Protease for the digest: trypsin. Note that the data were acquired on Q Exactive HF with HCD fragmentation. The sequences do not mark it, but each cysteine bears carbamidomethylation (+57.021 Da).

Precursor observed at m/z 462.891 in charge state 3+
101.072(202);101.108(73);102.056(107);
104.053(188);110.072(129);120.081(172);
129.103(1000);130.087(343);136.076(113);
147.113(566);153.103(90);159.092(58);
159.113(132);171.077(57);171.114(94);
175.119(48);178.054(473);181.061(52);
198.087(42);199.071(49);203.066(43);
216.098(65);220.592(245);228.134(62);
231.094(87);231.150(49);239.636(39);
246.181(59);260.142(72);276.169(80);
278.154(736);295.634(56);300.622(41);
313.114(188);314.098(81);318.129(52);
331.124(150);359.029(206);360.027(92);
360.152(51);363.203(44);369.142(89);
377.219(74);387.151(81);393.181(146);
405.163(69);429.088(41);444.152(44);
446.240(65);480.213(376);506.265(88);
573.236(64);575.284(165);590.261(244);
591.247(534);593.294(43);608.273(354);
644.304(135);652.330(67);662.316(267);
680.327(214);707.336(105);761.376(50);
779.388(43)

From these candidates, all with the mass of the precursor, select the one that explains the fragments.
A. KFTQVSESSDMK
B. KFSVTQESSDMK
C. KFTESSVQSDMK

Candidate C.

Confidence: high, 99%
Marked peaks: [(147.113, "y1"), (278.154, "y2"), (393.181, "y3"), (480.213, "y4"), (608.273, "y5"), (707.336, "y6"), (276.169, "b2"), (377.219, "b3"), (506.265, "b4"), (593.294, "b5"), (680.327, "b6"), (779.388, "b7"), (129.103, "y1-H2O"), (130.087, "y1-NH3"), (260.142, "y2-H2O"), (590.261, "y5-H2O"), (591.247, "y5-NH3"), (295.634, "y5-H2O²⁺"), (575.284, "b5-H2O"), (662.316, "b6-H2O"), (101.108, "a1"), (652.330, "a6"), (198.087, "internal QS-H2O"), (203.066, "internal SD"), (216.098, "internal QS"), (228.134, "internal VQ"), (313.114, "internal QSD-H2O"), (318.129, "internal TES"), (331.124, "internal QSD"), (405.163, "internal TESS"), (101.072, "imm. Q"), (102.056, "imm. E"), (104.053, "imm. M"), (120.081, "imm. F")]